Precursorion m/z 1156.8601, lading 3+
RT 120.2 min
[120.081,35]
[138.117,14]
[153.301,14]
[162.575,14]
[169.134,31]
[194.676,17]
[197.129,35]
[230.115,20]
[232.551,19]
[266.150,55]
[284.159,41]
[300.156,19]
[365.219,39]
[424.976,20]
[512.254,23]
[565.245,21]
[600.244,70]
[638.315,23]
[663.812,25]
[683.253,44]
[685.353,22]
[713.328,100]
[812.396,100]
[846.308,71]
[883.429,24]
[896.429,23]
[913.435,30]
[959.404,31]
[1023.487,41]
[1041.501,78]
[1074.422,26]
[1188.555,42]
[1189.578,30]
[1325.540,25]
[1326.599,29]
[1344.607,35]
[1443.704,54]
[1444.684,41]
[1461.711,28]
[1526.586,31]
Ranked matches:
* DAFEHIVTQFSSVPVSVVSDSYDIYNAC[+119.0041]EK (35%)
Fragment annotation: 683.253 -> y5, 846.308 -> y6, 959.404 -> y7, 1074.422 -> y8, 1526.586 -> y12, 600.244 -> b5, 713.328 -> b6, 812.396 -> b7, 913.435 -> b8, 1041.501 -> b9, 1188.555 -> b10, 638.315 -> b11++, 1461.711 -> b13, 1023.487 -> b9-H2O, 512.254 -> b9-H2O++, 1344.607 -> b12-H2O, 1443.704 -> b13-H2O, 1444.684 -> b13-NH3, 1189.578 -> b22-NH3++, 169.134 -> int. VP-CO, 197.129 -> int. VP, 230.115 -> int. TQ, 266.150 -> int. SVP-H2O, 284.159 -> int. SVP, 120.081 -> immonium F

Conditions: In terms of species, the sample is from Homo sapiens. Experimental condition: strain: HCCLM3; material: cells; treatment: ionizing irradiation; extract: CRTC2 pull-down, tryptic digest. Digestion protease: trypsin. For these measurements the instrument was Orbitrap Eclipse and fragmentation was done by HCD.